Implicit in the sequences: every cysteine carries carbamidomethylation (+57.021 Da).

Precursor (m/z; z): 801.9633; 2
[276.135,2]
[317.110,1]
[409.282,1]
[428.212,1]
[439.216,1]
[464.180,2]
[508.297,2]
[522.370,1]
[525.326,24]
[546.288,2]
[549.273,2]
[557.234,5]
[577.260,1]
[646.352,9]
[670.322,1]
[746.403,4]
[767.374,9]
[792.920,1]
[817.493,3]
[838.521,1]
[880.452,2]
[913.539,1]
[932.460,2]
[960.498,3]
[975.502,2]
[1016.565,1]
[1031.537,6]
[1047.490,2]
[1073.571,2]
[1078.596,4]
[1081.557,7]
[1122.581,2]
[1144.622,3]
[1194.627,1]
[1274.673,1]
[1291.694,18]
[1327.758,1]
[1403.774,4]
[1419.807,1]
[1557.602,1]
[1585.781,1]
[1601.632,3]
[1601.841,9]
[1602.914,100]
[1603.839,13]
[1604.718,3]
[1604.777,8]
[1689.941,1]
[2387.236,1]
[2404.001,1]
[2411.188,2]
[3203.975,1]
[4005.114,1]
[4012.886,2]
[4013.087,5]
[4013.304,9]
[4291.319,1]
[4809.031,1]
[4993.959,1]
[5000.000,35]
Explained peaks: 525.326 [y4], 1081.557 [y9], 1291.694 [y11], 646.352 [y11^2], 409.282 [b4], 522.370 [b5], 1078.596 [b10], 508.297 [y4-17], 1274.673 [y11-17], 1602.914 [prec], 557.234 [internal PTGWD]
Shortlist:
1) VVIPLPTGWDPRPR - 90%
PTMs: none
Calculated monoisotopic mass: 1601.9042 Da
Error: +4.9 ppm
Bonds covered: 4 of 13
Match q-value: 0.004
Order taken from the database: V1-I3, P6-D10, P11-R14

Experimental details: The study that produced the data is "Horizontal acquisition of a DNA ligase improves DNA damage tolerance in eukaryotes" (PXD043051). In terms of species, the sample is from Adineta vaga. Recorded for this sample: material: whole animal soluble protein extract. Enzyme used for proteolysis: trypsin. Run on timsTOF Pro.